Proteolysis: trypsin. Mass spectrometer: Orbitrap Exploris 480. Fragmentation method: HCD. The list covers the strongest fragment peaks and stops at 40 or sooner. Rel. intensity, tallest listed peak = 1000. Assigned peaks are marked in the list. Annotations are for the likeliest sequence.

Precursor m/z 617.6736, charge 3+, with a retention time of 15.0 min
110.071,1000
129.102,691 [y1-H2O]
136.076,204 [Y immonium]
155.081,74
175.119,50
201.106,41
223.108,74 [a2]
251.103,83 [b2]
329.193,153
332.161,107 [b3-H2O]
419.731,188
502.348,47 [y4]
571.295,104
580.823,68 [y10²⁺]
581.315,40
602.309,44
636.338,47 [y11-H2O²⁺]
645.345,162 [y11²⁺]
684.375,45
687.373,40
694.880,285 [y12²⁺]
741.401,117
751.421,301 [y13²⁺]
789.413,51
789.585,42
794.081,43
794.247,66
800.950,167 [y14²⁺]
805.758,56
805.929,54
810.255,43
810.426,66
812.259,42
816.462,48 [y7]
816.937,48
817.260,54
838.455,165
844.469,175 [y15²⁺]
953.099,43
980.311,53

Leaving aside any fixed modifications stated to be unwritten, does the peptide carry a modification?
No, none to report.

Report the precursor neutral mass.
Take the m/z, subtract 1.00728, multiply what remains by 3, and you get 1849.999 Da.

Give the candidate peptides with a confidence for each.
YSVLVESEKQADKARK, probability 99%